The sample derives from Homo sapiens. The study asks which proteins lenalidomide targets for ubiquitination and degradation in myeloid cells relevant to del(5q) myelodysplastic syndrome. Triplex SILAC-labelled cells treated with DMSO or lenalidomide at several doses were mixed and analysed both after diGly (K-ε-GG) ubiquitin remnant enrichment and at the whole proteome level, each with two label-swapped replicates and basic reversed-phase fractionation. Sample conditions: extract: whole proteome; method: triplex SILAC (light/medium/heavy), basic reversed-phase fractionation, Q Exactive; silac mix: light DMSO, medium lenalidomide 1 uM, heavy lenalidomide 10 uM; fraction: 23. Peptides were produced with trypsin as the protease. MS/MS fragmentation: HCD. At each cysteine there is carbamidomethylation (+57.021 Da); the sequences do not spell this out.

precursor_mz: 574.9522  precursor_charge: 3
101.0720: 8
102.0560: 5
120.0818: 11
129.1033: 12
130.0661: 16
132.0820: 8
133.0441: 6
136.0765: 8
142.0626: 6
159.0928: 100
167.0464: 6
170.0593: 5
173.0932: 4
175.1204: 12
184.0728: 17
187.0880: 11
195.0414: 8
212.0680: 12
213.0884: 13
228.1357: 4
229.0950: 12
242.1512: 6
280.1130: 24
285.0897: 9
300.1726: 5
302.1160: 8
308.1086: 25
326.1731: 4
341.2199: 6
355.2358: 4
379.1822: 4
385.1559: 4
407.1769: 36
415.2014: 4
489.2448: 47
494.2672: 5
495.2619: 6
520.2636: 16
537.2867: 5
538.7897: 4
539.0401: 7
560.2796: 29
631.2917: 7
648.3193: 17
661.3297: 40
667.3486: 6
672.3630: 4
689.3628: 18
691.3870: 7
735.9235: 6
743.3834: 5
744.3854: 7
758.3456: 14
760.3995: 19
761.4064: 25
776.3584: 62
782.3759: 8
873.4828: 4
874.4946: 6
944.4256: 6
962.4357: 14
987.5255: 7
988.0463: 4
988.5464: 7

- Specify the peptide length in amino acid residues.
  A total of 14 residues.

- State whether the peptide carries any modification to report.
  Nope.

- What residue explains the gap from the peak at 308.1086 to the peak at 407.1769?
  Subtraction gives 99.0683, which matches the residue mass of valine (V) (99.0684).

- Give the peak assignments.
  175.1204 → y1 +R
489.2448 → y4 +GQE
560.2796 → y5 +A
661.3297 → y6 +T
776.3584 → y7 +D
962.4357 → y8 +W
308.1086 → b2 +CF
407.1769 → b3 +V
520.2636 → b4 +L
648.3193 → b5 +Q
761.4064 → b6 +L
758.3456 → y7-H2O
944.4256 → y8-H2O
631.2917 → b5-NH3
744.3854 → b6-NH3
133.0441 → a1
280.1130 → a2
379.1822 → a3
173.0932 → int TA
242.1512 → int LQ
300.1726 → int LW
302.1160 → int WD
341.2199 → int VLQ
355.2358 → int LQL
415.2014 → int LWD
101.0720 → Imm-Q
102.0560 → Imm-E
120.0818 → Imm-F
159.0928 → Imm-W

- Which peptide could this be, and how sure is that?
  CFVLQLWDTAGQER (99%)

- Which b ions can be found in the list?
  b2, b3, b4, b5 and b6.

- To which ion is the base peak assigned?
  The ion Imm-W gives the peak at m/z 159.0928; it corresponds to the immonium ion of tryptophan.

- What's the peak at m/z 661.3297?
  The ion observed at m/z 661.3297 is y6. It represents the last 6 residues (TAGQER), charge 1+.

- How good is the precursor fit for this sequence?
  Theoretical m/z 574.9471; mass error +8.8 ppm.